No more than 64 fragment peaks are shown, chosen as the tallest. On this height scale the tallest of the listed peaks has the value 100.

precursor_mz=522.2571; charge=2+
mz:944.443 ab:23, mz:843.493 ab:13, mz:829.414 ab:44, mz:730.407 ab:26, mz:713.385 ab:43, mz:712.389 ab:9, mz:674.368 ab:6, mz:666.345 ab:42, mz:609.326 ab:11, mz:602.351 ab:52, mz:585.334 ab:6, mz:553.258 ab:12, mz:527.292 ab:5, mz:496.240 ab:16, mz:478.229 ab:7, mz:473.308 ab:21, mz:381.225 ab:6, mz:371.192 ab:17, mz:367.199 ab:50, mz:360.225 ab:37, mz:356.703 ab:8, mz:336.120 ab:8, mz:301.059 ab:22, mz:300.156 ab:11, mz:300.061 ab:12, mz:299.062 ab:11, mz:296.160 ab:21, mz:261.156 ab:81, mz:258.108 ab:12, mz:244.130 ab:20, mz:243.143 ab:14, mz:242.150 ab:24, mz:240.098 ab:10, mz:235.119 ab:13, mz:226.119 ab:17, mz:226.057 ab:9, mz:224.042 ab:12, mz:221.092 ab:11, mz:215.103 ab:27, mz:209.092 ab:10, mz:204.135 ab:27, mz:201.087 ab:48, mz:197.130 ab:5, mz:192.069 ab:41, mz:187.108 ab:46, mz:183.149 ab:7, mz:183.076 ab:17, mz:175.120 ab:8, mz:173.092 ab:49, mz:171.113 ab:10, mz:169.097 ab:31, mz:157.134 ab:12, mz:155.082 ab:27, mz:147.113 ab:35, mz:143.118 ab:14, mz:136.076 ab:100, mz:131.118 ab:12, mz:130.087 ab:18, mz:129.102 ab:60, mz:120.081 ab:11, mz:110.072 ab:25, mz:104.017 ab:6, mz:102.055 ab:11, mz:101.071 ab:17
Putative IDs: {"VDYGLEYGK": "99%"}
Modifications: none; Formula: C48H70N10O16; Theoretical neutral mass: 1042.4971 Da; Cleavages seen: 8 of 8; Source protein: Adenine phosphoribosyltransferase (apt, O34443); Protein positions: 90-98; Neutral mass: 1042.500 Da; Stretches of unproven order: none
Fragment assignments:
102.055 → immonium E
129.102 → y1-H2O
130.087 → y1-NH3
136.076 → immonium Y
147.113 → y1
187.108 → a2
204.135 → y2
215.103 → b2
296.160 → y5-H2O++
300.156 → internal GLE
336.120 → internal DYG
367.199 → y3
478.229 → y4-H2O
496.240 → y4
609.326 → y5
666.345 → y6
829.414 → y7
944.443 → y8

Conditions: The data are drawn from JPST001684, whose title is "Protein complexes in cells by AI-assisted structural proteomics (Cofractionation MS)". Origin (species): Bacillus subtilis subsp. subtilis str. 168. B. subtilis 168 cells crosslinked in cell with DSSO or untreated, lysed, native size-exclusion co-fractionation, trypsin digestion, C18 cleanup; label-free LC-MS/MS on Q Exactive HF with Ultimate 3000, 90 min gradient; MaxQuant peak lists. Digestion of the proteins employed trypsin.